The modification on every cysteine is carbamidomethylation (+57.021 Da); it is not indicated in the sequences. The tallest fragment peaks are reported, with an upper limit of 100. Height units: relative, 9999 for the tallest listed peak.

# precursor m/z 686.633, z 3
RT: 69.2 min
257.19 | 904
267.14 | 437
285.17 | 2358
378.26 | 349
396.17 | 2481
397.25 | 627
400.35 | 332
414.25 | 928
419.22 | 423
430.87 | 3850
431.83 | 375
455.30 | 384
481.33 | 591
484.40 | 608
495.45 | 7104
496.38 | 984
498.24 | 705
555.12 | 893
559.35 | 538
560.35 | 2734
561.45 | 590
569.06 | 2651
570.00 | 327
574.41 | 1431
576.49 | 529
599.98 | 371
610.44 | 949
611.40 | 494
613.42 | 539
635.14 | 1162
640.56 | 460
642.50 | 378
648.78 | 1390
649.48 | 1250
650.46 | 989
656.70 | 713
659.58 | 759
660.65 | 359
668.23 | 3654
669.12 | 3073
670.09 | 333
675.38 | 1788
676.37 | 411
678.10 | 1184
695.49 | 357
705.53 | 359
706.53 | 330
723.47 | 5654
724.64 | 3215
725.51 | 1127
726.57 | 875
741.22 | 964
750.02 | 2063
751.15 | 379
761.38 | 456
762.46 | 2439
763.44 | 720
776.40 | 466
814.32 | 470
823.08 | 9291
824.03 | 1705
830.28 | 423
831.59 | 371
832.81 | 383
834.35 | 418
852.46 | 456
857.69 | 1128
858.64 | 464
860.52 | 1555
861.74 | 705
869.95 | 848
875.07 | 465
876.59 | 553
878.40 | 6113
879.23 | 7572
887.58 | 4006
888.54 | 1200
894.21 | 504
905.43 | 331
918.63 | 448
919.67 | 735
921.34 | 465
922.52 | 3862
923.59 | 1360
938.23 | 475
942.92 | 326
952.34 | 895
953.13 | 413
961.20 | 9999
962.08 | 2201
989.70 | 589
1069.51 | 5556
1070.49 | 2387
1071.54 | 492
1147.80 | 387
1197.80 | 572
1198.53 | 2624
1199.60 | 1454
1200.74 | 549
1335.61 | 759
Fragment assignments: y3 at 400.35, y4 at 560.35, y5 at 675.38, y6 at 762.46, y7 at 922.52, y8 at 1069.51, y9 at 1198.53, y9++ at 599.98, y10 at 1335.61, y10++ at 668.23, y13++ at 823.08, y14++ at 887.58, y15++ at 961.20, b2 at 285.17, b3 at 414.25, b5 at 610.44, b6 at 723.47, b7 at 860.52, b7++ at 430.87, b8 at 989.70, b8++ at 495.45, b9++ at 569.06, b10++ at 648.78, b12++ at 750.02, y7-NH3 at 905.43, b3-H2O at 396.17, b6-H2O at 705.53, a2 at 257.19, a6 at 695.49, b3-H2O M+1 at 397.25, y4 M+1 at 561.45, b5 M+1 at 611.40, y5 M+1 at 676.37, b6 M+1 at 724.64, y6 M+1 at 763.44, y7 M+1 at 923.59, y8 M+1 at 1070.49, y9 M+1 at 1199.60
Proposed sequence: HFEPVIHEFCSDCQSR[Label:13C(6)15N(4)]
Assignment confidence: 99%
Molecular formula: C81[13C]6H126N22[15N]4O28S2 | Matched intensity: 62% | Bond coverage: 12 of 15 | Precursor neutral mass: 2056.877 Da

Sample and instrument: Origin (species): Staphylococcus aureus subsp. aureus str. Newman. Enzyme used for proteolysis: trypsin. The experiment used CID for fragmentation. Expect fragment mass errors of up to 0.5 m/z.